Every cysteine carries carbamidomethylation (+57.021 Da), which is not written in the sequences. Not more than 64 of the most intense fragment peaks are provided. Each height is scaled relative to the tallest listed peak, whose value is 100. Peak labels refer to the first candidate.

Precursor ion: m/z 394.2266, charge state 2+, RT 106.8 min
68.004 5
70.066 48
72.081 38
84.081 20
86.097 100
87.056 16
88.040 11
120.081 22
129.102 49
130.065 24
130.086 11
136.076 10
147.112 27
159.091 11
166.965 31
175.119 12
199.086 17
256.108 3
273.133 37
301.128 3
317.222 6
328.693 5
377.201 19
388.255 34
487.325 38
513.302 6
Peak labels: [(147.112, "y1 +K"), (317.222, "y3 +GL"), (388.255, "y4 +A"), (487.325, "y5 +V"), (301.128, "b2 +NW"), (129.102, "y1-18"), (130.086, "y1-17"), (328.693, "y6-17^2"), (87.056, "a1"), (273.133, "a2"), (72.081, "imm. V"), (84.081, "imm. K-17"), (86.097, "imm. L/I"), (159.091, "imm. W")]
Proposed sequence: NWVAGLK
Conf.: 70%
Alternatives: NWVAGIK - 25%
Mass alone cannot separate the I and L versions.

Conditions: The sample was prepared from Pseudomonas putida KT2440. Experimental condition: strain: PaW85 (KT2440 isogenic); material: whole cells; genotype: wild type; medium: M9 glucose + casamino acids; time: mid-log phase. Proteins were subjected to digestion with trypsin. Instrument = LTQ Orbitrap XL.